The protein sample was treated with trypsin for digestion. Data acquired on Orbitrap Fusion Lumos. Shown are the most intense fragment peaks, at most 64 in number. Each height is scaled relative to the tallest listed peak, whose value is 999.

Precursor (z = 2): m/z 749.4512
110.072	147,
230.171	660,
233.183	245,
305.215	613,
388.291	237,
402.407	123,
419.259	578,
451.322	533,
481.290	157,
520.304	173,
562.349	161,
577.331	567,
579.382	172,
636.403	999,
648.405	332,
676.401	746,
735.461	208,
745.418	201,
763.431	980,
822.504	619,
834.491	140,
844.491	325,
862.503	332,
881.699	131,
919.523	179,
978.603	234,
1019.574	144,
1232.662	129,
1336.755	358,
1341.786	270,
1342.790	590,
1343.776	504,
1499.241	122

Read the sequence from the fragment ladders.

Neutral precursor mass: 1496.888 Da, from m/z 749.4512 at charge 2+.

We read the y series from the C-terminus, starting from water plus a proton (19.018):
y1 451.322: +432.304 = K(+304.21)
y2 579.382: +128.060 = Q
y3 636.403: +57.021 = G
y5 822.504: +186.101 = a gap (could be S + V, in either order)
y 978.603: +156.099 = a gap (could be R, or G + V, in either order)
From the final y ion to the whole peptide (MH+): 519.29 = a gap (could be N + T, or Q + S, after taking off the terminal +304.21, in either order)

b series, read from the N-terminus, beginning at a proton (1.007):
b1 419.259: +418.252 = N with the terminal +304.21
b2 520.304: +101.045 = T
b3 577.331: +57.027 = G
b4 676.401: +99.070 = V
b5 763.431: +87.030 = S
b6 862.503: +99.072 = V
b7 919.523: +57.020 = G
From the final b ion to the full peptide (MH+, water subtracted): 560.36 = a gap (could be K(+304.21) + Q, in either order)

The matched peptide reads [TMTpro]-NTGVSVGQK[TMTpro] and has a calculated mass of 1496.881 Da.

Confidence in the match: secure
Peaks accounted for:
mz,ion
305.215,whole tag
419.259,b1
451.322,y1
481.290,y7-17^2
520.304,b2
562.349,y2-17
577.331,b3
579.382,y2
636.403,y3
648.405,a4
676.401,b4
745.418,b5-18
763.431,b5
822.504,y5
844.491,b6-18
862.503,b6
919.523,b7
978.603,y7